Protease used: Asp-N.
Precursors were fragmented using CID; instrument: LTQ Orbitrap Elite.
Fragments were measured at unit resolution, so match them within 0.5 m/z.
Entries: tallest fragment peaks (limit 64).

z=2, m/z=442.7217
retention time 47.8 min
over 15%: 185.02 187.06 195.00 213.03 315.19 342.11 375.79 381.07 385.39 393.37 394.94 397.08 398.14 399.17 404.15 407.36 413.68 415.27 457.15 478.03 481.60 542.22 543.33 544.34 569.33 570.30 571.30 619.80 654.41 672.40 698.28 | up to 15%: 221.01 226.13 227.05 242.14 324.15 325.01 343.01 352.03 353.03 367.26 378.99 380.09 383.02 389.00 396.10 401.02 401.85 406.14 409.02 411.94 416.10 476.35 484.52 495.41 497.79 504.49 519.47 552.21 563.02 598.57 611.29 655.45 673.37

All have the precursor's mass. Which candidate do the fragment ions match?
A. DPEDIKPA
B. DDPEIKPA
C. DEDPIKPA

The peptide is DPEDIKPA (A). The matched b and y ions number 11 for A, 8 for B and 7 for C.

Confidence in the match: 99%
Assignments:
* 187.06 = y2 +PA
* 315.19 = y3 +K
* 543.33 = y5 +DI
* 672.40 = y6 +E
* 385.39 = y7++ +P
* 213.03 = b2 +DP
* 342.11 = b3 +E
* 457.15 = b4 +D
* 570.30 = b5 +I
* 698.28 = b6 +K
* 398.14 = b7++ +P
* 195.00 = b2-H2O
* 324.15 = b3-H2O
* 552.21 = b5-H2O
* 185.02 = a2
* 544.34 = y5 13C
* 571.30 = b5 13C
* 673.37 = y6 13C